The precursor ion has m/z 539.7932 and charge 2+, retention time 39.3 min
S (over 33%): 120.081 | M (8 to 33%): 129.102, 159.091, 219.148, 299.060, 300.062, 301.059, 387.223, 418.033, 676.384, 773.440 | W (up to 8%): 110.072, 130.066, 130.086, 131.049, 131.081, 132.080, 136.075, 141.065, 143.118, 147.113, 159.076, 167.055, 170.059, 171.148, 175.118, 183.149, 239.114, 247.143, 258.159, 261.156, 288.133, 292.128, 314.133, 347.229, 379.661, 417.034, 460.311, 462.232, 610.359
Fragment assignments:
ion	m/z
y1 +K	147.113
y3 +SL	347.229
y4 +L	460.311
y6 +SE	676.384
y7 +P	773.440
y7^2	387.223
b2 +GT	159.076
y1-H2O	129.102
y1-NH3	130.086
b2-H2O	141.065
b3-H2O	288.133
a2	131.081
internal PSE	314.133
immonium F	120.081
Putative peptide: GTFPSELSLK - 99%
Mods: none; Elemental formula: C49H79N11O16; Monoisotopic mass: 1077.5706 Da; Mass error: +1.1 ppm; Explained intensity: 53%; Bond coverage: 6 of 9; Precursor neutral mass: 1077.572 Da; Order not shown by the fragments: G1-T2, S5-E6, S8-L9

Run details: Proteins were cut into peptides with trypsin. Tandem mass spectra were obtained on Q Exactive by means of HCD fragmentation.